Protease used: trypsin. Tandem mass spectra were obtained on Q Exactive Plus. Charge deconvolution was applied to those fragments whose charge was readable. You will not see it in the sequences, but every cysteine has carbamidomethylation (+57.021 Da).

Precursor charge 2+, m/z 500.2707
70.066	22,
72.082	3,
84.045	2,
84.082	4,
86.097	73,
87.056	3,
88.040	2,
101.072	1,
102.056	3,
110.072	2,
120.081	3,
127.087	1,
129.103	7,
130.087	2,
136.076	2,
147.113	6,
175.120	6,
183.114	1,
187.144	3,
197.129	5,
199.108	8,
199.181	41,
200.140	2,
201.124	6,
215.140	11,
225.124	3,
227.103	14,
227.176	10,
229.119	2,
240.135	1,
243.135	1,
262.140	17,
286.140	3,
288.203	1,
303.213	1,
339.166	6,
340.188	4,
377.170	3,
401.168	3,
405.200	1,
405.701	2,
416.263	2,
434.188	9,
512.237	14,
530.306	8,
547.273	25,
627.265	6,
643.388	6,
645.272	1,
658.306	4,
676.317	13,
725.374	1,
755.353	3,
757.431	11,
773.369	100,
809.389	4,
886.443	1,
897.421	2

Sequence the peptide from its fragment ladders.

Given a precursor m/z of 500.2707 and a charge of 2+, the neutral mass equals 998.527 Da.

Start at 19.018 (water plus a proton) and follow the y series from the C-terminus:
y1 147.113: +128.095 = K
y2 262.140: +115.027 = D
y3 377.170: +115.030 = D
y4 434.188: +57.018 = G
y5 547.273: +113.085 = L/I
y6 676.317: +129.044 = E
y7 773.369: +97.052 = P
Taking the last y ion from MH+ leaves 226.17 = tentatively L/I + L/I

Putting the steps together: <226.17>PELGDDK. This is not a full sequence. Each L may be isoleucine.

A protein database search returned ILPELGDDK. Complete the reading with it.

IL weighs 226.168, for the gap of 226.17.
Total: 998.528 Da calculated, 998.527 Da from the precursor.

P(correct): 0.99
Peak labels: y1 147.113; y2 262.140; y3 377.170; y4 434.188; y5 547.273; y6 676.317; y7 773.369; b2 227.176; y1-H2O 129.103; y1-NH3 130.087; y6-H2O 658.306; y7-H2O 755.353; a2 199.181; int(PE-CO) 199.108; int(EL-CO) 215.140; int(EL-H2O) 225.124; int(PE) 227.103; int(EL) 243.135; int(LGD) 286.140; int(LPE) 340.188; int(LGDD) 401.168; int(PELGD) 512.237; int(PELGDD) 627.265; imm P 70.066; imm E-H2O 84.045; imm K-NH3 84.082; imm L/I 86.097; imm D 88.040; imm E 102.056